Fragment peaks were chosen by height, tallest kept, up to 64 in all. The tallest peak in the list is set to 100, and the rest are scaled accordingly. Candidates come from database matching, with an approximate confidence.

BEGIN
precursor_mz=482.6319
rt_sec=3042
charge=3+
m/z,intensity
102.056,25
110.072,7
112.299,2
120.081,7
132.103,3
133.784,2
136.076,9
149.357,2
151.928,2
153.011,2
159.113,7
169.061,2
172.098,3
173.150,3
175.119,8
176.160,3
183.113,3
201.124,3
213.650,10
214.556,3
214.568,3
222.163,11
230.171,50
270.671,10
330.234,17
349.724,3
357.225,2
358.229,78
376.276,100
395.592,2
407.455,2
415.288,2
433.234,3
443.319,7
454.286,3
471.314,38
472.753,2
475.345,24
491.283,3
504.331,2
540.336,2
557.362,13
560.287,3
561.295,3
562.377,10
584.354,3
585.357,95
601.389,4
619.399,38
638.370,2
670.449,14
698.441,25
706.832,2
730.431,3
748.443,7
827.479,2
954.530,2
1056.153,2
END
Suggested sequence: [TMT6plex]-QINLEGSVK[TMT6plex] (prob. 0.99)
PTMs: a TMT 6/10/11-plex tag on the N-terminus and a TMT 6/10/11-plex tag on K9 | Monoisotopic mass: 1444.8655 Da | Error: +5.8 ppm | Intensity explained: 79% | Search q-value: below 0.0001 | Species: Mus musculus | Order not fixed by the main ion series: none
What each peak is:
376.28: y1
585.36: b3
358.23: b1
230.17: cleaved tag
471.31: b2
619.40: y4
698.44: b4
102.06: immonium E
475.35: y2
330.23: a1
670.45: a4
557.36: a3
562.38: y3
748.44: y5
443.32: a2
601.39: y4-H2O
730.43: y5-H2O
454.29: b2-NH3
827.48: b5

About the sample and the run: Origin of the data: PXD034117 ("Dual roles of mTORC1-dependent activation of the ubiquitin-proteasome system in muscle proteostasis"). This one is from Mus musculus. Proteolysis was carried out with trypsin. Tandem mass spectra were obtained on Q Exactive HF.